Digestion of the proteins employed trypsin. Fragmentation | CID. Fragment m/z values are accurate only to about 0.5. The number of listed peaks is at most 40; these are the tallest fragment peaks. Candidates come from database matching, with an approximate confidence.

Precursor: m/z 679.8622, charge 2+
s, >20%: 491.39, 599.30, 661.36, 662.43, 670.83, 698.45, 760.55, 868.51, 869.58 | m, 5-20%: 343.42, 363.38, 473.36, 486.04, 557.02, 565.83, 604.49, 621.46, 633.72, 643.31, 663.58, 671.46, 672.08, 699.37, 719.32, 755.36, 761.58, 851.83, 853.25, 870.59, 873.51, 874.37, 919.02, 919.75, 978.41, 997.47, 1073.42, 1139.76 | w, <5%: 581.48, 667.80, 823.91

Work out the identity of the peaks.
{"363.38": "y3", "491.39": "y4", "604.49": "y5", "661.36": "y6", "760.55": "y7", "873.51": "y8", "565.83": "y10++", "599.30": "b5", "698.45": "b6", "755.36": "b7", "868.51": "b8", "473.36": "y4-H2O", "643.31": "y6-H2O", "557.02": "y10-H2O++", "581.48": "b5-H2O", "978.41": "b9-H2O", "670.83": "prec-H2O++", "662.43": "y6 isotope", "699.37": "b6 isotope", "761.58": "y7 isotope", "869.58": "b8 isotope"}

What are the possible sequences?
DLEQIVGLQTDK (almost certain, 99%)

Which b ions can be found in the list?
b5, b6, b7 and b8.

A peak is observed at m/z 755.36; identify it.
The peak at m/z 755.36 is assigned to b7, which represents the first 7 residues (DLEQIVG), charge 1+.

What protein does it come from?
Formate acetyltransferase (SAMN02745229_02783, A0A1M5ZWD1, Butyrivibrio fibrisolvens), residues 99 to 110; it is shared, with other genes numbering 1.